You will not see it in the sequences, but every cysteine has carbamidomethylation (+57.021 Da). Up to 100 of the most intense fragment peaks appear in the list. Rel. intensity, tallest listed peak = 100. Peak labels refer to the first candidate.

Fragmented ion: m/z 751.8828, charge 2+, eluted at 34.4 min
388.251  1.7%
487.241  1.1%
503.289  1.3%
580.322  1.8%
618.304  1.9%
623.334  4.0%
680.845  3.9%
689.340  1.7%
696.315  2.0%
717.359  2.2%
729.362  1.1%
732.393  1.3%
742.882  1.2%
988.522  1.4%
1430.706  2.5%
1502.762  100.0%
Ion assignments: y4 (388.251), y6 (618.304), y9 (988.522), y12 2+ (623.334), y13 2+ (680.845), precursor-H2O 2+ (742.882), precursor (1502.762)
Likeliest peptide: AADSGIEKLDDLAGK [probable, 90%]
Modifications: none | Chemical formula: C63H107N17O25 | Theoretical neutral mass: 1501.7624 Da | Mass error: -7.6 ppm | Matched intensity: 88% | Bonds covered: 5 of 14 | Neutral mass: 1501.751 Da | Cleavage: one end was not made by the enzyme | Order not fixed by the main ion series: S4-I6, E7-L9, L12-K15

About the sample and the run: Digestion protease: trypsin.